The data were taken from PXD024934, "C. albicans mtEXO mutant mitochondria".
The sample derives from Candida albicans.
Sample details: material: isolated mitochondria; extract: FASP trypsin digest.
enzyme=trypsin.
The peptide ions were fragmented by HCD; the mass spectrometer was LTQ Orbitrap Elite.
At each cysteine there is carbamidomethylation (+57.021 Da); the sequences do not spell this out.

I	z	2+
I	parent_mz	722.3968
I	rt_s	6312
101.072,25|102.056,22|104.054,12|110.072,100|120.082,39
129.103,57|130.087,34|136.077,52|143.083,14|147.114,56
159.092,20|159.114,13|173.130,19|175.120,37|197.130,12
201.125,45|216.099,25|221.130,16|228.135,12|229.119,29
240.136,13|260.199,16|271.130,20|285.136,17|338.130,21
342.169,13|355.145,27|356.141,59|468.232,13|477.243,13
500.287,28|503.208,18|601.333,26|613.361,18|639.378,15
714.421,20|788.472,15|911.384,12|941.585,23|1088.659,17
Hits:
1. SMHFIQLAANALK (very likely, 90%)
Chemical formula: C65H106N18O17S | Monoisotopic mass: 1442.7704 Da | Error: +6.0 ppm | Explained intensity: 48% | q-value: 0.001 | Protein's organism: Candida albicans | Order not fixed by the main ion series: S1-M2, I5-A11
Marked peaks: imm Q (101.072), imm M (104.054), imm H (110.072), imm F (120.082), y1-18 (129.103), y1-17 (130.087), y1 (147.114), y2 (260.199), b3-18 (338.130), b3 (356.141), b4 (503.208), y11^2 (613.361), y9 (941.585), y10 (1088.659)